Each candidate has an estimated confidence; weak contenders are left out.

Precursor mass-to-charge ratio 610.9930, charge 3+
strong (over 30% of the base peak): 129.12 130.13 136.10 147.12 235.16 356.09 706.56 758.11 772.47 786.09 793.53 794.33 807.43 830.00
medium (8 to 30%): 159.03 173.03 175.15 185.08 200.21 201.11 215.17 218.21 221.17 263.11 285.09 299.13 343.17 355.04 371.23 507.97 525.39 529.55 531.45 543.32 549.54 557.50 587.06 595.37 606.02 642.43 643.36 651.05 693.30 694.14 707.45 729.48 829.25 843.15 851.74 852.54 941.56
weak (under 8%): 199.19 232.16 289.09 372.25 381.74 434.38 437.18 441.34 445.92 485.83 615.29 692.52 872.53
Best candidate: RGELSVLADRWQMAAK 99%
Molecular formula: C79H131N25O23S
Theoretical neutral mass: 1829.9570 Da
Explained intensity: 29%
Bond coverage: 9 of 15
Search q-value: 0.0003
Measured neutral mass: 1829.957 Da
Order not fixed by the main ion series: R1-E3, L4-S5, L7-D9, W11-Q12
Fragment annotation: y(1) = 147.12; y(2) = 218.21; y(3) = 289.09; y(7)++ = 445.92; y(10)++ = 595.37; b(3) = 343.17; b(5) = 543.32; b(9) = 941.56; b(10)++ = 549.54; b(12)++ = 706.56; b(14)++ = 807.43; b(15)++ = 843.15; y(2)-H2O = 200.21; y(2)-NH3 = 201.11; y(7)-H2O = 872.53; b(5)-H2O = 525.39; a(1) or y(1)-H2O = 129.12; b(6) or b(11)++ = 642.43; immonium W = 159.03

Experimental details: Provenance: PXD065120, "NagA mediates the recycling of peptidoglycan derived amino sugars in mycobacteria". The material is from Mycolicibacterium smegmatis. Sample details: material: whole cells; medium: Middlebrook 7H9; time: mid-exponential phase (OD600 0.8); genotype: nagA deletion mutant. Enzyme used for proteolysis: trypsin. Instrument = Orbitrap Fusion. MS2 resolution: low (0.5 m/z tolerance).